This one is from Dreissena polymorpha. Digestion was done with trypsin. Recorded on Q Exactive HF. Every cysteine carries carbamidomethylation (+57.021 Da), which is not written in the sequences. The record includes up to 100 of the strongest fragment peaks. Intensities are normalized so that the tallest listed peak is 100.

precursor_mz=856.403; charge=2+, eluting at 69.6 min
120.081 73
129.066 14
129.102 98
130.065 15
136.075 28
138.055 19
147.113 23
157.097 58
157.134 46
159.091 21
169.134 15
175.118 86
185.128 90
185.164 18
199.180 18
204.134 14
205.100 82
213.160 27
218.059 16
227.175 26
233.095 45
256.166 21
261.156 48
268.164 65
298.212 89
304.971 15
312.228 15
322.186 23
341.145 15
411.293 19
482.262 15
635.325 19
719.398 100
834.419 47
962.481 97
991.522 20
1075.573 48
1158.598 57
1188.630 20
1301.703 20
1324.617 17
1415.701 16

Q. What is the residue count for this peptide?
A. Residue count: 13.

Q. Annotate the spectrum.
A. 175.12 y1+ | 322.19 y2+ | 719.40 y5+ | 834.42 y6+ | 962.48 y7+ | 1075.57 y8+ | 233.10 b2+ | 1158.60 y9-CH4SO+ | 1415.70 y11-CH4SO+ | 205.10 a2+ | 120.08 immonium F

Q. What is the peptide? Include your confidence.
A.
#1 TMEQM(+15.99)IQDHFLFR: secure, 99%

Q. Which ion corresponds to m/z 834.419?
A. Assignment for m/z 834.419: y6+, i.e. the last 6 residues (DHFLFR), charge 1+.

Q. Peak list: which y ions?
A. y1, y2, y5, y6, y7 and y8.

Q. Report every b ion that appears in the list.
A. b2.